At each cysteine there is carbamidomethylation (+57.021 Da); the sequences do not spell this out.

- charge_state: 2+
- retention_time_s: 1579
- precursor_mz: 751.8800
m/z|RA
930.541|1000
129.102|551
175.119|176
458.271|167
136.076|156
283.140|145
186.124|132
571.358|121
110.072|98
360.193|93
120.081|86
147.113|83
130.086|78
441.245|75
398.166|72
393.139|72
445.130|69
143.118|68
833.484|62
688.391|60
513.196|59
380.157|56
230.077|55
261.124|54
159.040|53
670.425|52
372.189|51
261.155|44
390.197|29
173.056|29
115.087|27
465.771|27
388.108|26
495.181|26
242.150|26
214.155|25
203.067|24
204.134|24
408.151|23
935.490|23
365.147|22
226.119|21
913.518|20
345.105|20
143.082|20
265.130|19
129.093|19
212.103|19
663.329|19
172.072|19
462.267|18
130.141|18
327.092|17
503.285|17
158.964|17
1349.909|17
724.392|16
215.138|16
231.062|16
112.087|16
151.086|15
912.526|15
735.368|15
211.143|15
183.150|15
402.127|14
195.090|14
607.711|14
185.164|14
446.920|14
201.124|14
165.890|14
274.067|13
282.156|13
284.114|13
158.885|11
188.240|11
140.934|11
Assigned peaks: {"y1 +R": 175.119, "y4 +PSV": 458.271, "y5 +L": 571.358, "y6 +V": 670.425, "y7 +Y": 833.484, "y8 +P": 930.541, "y8^2": 465.771, "b1 +(carb)-D": 159.040, "b2 +D": 274.067, "b3 +N": 388.108, "b4 +G": 445.130, "y4-NH3": 441.245, "y8-H2O": 912.526, "y8-NH3": 913.518, "int NG": 172.072, "int LP-CO": 183.150, "int GK": 186.124, "int LP": 211.143, "int DN": 230.077, "int PY": 261.124, "int PYV": 360.193, "R-NH3 immonium": 112.087, "Y immonium": 136.076}
Match: (carb)-DDNGKPYVLPSVR
Chance of being right: 0.90
Modified residues: carbamylation on the N-terminus
Chemical formula: C65H103N19O22
Mass error: -4.7 ppm
Cleavages seen: 10 of 12
Protein match: Aspartate aminotransferase, mitochondrial (GOT2, P00505)
Protein positions: 69-81
Species: Homo sapiens
Order not fixed by the main ion series: P10-V12

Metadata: Organism(s): Homo sapiens. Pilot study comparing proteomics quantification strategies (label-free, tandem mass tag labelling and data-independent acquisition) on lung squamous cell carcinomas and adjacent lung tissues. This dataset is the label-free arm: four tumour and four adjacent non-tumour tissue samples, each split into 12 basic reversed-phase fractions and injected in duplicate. For digestion, trypsin was used. For these spectra the fragmentation method was HCD.